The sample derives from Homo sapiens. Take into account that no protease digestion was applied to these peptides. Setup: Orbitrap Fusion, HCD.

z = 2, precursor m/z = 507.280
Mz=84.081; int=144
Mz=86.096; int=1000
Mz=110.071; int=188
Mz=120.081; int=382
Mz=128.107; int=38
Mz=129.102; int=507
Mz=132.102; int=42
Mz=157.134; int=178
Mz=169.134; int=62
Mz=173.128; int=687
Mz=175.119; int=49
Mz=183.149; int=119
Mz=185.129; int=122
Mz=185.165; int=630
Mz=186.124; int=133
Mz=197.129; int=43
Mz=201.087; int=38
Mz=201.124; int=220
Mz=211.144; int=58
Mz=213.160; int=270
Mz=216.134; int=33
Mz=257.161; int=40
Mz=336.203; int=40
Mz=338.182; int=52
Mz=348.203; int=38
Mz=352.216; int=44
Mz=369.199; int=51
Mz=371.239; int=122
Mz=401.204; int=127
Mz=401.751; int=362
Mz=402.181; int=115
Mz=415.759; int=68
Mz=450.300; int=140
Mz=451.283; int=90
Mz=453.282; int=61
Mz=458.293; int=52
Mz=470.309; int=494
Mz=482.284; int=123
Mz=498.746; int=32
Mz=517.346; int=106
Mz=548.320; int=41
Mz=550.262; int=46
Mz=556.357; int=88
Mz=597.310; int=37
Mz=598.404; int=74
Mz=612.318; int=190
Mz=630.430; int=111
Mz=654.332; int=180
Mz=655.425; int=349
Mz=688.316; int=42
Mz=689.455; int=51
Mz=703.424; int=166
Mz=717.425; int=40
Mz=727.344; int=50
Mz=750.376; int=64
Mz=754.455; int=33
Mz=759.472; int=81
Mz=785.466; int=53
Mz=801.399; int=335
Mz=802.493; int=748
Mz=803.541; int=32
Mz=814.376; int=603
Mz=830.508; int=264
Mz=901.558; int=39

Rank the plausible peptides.
VLFGDGHRL (prob. 99%)

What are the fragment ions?
132.102 = y1 +L; 482.284 = y4 +GHR; 597.310 = y5 +D; 654.332 = y6 +G; 801.399 = y7 +F; 401.204 = y7++; 213.160 = b2 +VL; 185.165 = a2; 86.096 = Imm-L/I; 110.071 = Imm-H; 120.081 = Imm-F
Another precursor seems to contribute: ALAELTKRL (2+, m/z 507.82): 185.129 = b2; 517.346 = y4; 630.430 = y5; 759.472 = y6; 830.508 = y7